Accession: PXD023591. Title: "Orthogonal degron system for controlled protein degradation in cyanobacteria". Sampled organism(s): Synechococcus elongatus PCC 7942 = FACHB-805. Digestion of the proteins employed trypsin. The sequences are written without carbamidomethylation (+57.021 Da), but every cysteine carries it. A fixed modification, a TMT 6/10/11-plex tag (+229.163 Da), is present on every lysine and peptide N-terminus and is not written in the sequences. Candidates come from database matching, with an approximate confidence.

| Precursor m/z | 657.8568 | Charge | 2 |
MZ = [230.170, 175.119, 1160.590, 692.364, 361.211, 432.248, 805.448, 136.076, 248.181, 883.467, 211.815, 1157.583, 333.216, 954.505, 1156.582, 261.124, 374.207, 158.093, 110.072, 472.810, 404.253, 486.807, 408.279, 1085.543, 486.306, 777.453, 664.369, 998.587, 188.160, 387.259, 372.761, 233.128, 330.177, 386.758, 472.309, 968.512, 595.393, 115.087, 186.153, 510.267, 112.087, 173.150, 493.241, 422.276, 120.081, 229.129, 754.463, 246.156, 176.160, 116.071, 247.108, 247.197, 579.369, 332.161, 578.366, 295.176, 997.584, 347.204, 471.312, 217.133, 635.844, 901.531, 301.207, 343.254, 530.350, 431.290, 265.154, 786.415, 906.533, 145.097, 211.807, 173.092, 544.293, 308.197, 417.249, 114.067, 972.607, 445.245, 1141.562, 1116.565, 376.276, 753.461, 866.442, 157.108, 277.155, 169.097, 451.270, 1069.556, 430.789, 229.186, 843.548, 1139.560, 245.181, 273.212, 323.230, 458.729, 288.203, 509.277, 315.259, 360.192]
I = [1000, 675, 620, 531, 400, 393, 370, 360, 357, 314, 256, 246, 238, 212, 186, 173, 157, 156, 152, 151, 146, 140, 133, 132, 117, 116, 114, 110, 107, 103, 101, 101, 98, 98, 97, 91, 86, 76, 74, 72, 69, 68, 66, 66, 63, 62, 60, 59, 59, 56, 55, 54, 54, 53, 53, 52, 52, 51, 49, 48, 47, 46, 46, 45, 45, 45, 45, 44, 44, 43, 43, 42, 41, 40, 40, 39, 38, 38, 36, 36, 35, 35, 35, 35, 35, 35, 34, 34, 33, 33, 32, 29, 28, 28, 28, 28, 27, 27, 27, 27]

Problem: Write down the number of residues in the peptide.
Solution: 9 amino acid residues.

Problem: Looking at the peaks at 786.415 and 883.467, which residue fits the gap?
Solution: Gap: 97.052 | Match: proline (P) | Residue mass: 97.053

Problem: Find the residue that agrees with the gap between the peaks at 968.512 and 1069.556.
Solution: The gap is 101.044, which matches threonine (T), residue mass 101.048.

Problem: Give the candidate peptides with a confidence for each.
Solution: MAPYIYTAR
Confidence in the match: very strong, 99%

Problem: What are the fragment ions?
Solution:
175.119,y1
246.156,y2
347.204,y3
510.267,y4
786.415,y6
883.467,y7
954.505,y8
361.211,b1
432.248,b2
692.364,b4
805.448,b5
968.512,b6
1069.556,b7
157.108,y1-H2O
158.093,y1-NH3
229.129,y2-NH3
330.177,y3-NH3
493.241,y4-NH3
866.442,y7-NH3
333.216,a1
404.253,a2
664.369,a4
777.453,a5
332.161,internal-APY
374.207,internal-PYI
445.245,internal-APYI
112.087,immonium R-NH3
136.076,immonium Y
230.170,whole tag
Looks chimeric with: KGQAQPFGTPPLLR/3 at m/z 656.73, with y2 288.203, y5 595.393, y7 753.461, b4 843.548, y9 997.584